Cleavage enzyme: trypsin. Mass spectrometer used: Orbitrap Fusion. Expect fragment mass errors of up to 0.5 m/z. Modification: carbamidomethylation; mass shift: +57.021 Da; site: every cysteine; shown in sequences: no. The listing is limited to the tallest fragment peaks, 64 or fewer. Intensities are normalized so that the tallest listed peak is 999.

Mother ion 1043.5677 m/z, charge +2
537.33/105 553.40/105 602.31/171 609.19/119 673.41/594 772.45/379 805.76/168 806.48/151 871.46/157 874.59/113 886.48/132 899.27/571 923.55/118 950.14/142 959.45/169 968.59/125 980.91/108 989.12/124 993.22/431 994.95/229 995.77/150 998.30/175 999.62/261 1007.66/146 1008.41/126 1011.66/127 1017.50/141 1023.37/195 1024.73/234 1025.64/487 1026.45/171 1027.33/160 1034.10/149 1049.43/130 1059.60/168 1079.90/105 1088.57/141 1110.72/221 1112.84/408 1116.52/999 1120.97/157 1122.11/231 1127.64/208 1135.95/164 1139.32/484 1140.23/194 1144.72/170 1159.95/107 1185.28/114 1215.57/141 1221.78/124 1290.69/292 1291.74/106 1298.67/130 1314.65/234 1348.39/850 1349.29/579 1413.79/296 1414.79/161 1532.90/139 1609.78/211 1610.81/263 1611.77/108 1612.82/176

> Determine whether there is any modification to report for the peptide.
No, none to report.

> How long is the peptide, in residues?
The peptide is 18 residues long.

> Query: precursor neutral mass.
The m/z less the proton mass (1.00728), all multiplied by 2, is 2085.121 Da.

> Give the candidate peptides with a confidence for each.
LQALQELYQQVVAQADLR
Assignment confidence: confident, 99%
Other contenders: none

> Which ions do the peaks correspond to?
b5-NH3 at 537.33, y5 at 602.31, y6 at 673.41, y7 at 772.45, y8 at 871.46, b8 at 959.45, y9 at 999.62, a9 at 1059.60, y10 at 1127.64, b10 at 1215.57, y11 at 1290.69, y11 isotope at 1291.74, b11 at 1314.65, b12 at 1413.79, b12 isotope at 1414.79, y13 at 1532.90, b14 at 1612.82

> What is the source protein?
Spectrin beta chain (SPTB, A0A3Q2HTV6), residues 823 to 840.